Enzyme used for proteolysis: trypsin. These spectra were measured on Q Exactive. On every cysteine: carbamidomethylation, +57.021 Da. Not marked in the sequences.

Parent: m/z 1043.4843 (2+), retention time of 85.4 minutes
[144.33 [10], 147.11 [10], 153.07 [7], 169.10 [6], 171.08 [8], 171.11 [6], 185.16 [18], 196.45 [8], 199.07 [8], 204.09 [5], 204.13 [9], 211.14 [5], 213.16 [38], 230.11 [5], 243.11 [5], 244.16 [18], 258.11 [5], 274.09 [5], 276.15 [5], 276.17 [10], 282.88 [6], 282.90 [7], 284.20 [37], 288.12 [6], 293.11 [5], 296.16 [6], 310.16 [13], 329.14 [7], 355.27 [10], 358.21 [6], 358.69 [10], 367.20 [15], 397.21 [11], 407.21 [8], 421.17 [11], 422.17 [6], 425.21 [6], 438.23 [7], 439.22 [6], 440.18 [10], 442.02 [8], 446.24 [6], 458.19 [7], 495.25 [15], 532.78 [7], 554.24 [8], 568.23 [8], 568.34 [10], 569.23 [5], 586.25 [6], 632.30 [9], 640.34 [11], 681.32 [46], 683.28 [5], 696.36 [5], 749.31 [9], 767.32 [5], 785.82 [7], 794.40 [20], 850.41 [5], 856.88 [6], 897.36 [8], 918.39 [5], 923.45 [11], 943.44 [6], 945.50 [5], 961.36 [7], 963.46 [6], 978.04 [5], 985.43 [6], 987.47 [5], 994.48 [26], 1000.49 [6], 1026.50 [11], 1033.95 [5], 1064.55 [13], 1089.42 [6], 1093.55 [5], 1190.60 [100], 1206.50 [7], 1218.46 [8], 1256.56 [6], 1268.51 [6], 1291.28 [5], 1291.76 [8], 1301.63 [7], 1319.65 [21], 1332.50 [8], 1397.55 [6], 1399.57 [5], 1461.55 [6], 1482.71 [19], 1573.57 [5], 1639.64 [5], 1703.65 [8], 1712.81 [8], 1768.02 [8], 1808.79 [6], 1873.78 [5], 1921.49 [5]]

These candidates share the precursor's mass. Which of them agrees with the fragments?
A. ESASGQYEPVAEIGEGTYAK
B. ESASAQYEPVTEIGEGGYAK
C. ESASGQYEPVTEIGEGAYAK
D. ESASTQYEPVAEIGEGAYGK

D (ESASTQYEPVAEIGEGAYGK). Count the b and y ions that match: 2 for A, 7 for B, 2 for C and 15 for D.

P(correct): 99%
Peak assignments:
147.11  y1
199.07  b2-H2O
204.13  y2
258.11  internal EGA
288.12  b3
367.20  y3
397.21  internal EPVA
421.17  internal QYE
438.23  y4
458.19  b5-H2O
495.25  y5
586.25  b6-H2O
681.32  y7
749.31  b7-H2O
767.32  b7
794.40  y8
923.45  y9
994.48  y10
1093.55  y11
1190.60  y12
1301.63  y13-H2O
1319.65  y13
1482.71  y14
Likely also present: VLAVNQENEQM(+15.99)MEDYEK, 2+, precursor 1043.46. Ions: b2 213.16, y2 276.15, b3 284.20, y3 439.22, y4 554.24, y5 683.28, y7 961.36, y8 1089.42, y9 1218.46, y10 1332.50, y11 1461.55, y13 1703.65